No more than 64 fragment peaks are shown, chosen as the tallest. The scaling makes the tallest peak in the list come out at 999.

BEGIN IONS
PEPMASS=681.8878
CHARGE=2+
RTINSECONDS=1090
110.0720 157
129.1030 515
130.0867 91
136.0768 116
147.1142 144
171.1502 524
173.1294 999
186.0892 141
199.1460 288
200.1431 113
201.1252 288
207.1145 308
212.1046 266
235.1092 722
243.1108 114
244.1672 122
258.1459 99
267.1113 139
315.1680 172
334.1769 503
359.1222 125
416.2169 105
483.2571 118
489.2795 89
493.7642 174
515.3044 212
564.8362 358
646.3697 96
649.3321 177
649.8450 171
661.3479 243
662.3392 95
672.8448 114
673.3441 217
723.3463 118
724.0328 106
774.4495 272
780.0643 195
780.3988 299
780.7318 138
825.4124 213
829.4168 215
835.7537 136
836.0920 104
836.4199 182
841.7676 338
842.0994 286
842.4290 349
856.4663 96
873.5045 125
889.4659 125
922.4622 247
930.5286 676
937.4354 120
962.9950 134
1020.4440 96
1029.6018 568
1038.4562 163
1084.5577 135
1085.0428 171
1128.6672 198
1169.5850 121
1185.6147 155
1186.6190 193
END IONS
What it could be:
#1 AYVVGVLKEGAEK, confident
Modified residues: none | Formula: C62H103N15O19 | Calculated monoisotopic mass: 1361.7555 Da | Error: +4.1 ppm | Bond coverage: 8 of 12 | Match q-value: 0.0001 | Protein: Tryptophan--tRNA ligase (trpS, A0A8S0XAT2) | Protein positions: 289-301 | Protein's organism: Acididesulfobacillus acetoxydans | Order not fixed by the main ion series: K8-E12
Explained peaks:
147.1142 y1+
661.3479 y6+
774.4495 y7+
873.5045 y8+
930.5286 y9+
1029.6018 y10+
515.3044 y10++
1128.6672 y11+
564.8362 y11++
646.3697 y12++
235.1092 b2+
334.1769 b3+
129.1030 y1-H2O+
130.0867 y1-NH3+
258.1459 y2-H2O+
207.1145 a2+
315.1680 int(KEG)
136.0768 immonium Y

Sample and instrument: The biological material was derived from Acididesulfobacillus acetoxydans. The sample: strain: DSM 29876; material: cells; medium: anoxic basal medium with glycerol and yeast extract; time: mid-exponential phase; treatment: sulfate as electron acceptor (20 mM sulfate). The protein sample was treated with trypsin for digestion. The mass spectrometer used was Orbitrap Exploris 480, with HCD as the fragmentation method.